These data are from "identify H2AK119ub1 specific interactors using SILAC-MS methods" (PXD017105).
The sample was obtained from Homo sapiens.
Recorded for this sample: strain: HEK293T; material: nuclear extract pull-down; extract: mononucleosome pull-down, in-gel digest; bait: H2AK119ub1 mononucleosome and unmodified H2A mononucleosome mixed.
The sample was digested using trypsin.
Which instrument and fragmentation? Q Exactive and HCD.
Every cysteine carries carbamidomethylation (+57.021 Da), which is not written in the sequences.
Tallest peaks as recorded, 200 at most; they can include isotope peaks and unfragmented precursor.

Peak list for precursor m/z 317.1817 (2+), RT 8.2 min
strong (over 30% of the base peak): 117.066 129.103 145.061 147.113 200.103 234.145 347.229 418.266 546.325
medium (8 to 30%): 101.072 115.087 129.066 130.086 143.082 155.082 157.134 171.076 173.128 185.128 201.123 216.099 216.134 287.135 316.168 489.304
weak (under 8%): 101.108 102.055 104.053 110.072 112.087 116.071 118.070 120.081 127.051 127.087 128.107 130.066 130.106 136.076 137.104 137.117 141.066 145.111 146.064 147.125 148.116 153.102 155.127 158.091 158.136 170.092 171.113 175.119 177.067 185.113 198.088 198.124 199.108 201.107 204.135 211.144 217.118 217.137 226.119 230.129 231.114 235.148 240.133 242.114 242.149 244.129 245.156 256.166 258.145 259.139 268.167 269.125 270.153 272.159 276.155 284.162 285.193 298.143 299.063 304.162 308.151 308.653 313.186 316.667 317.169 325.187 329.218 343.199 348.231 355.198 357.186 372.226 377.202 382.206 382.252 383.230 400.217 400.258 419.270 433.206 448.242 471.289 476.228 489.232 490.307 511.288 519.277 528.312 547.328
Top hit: SGAALSK
Confidence in the match: 0.99
Explained intensity: 84%; Cleavages seen: 6 of 6; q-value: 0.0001; Species: Homo sapiens; Neutral mass: 632.349 Da
Annotated peaks: {"101.072": "internal GA-CO", "101.108": "K immonium", "115.087": "internal AA-CO", "117.066": "a2", "118.070": "a2 M+1", "127.051": "b2-H2O", "129.066": "internal GA", "129.103": "y1-H2O", "130.086": "y1-NH3", "130.106": "y1-H2O M+1", "143.082": "internal AA", "145.061": "b2", "146.064": "b2 M+1", "147.113": "y1", "148.116": "y1 M+1", "157.134": "internal AL-CO", "158.136": "internal AL-CO M+1", "185.128": "internal AL", "198.088": "b3-H2O", "200.103": "internal GAA", "201.107": "internal GAA M+1", "201.123": "y4-NH3²⁺", "216.099": "b3", "216.134": "y2-H2O", "217.118": "y2-NH3", "217.137": "y2-H2O M+1", "234.145": "y2", "235.148": "y2 M+1", "245.156": "y5²⁺", "256.166": "internal AAL", "259.139": "a4", "269.125": "b4-H2O", "272.159": "internal ALS", "287.135": "b4", "313.186": "internal GAAL", "329.218": "y3-H2O", "343.199": "internal AALS", "347.229": "y3", "348.231": "y3 M+1", "372.226": "a5", "382.206": "b5-H2O", "400.217": "b5", "400.258": "y4-H2O", "418.266": "y4", "419.270": "y4 M+1", "471.289": "y5-H2O", "489.304": "y5", "490.307": "y5 M+1", "528.312": "y6-H2O", "546.325": "y6", "547.328": "y6 M+1"}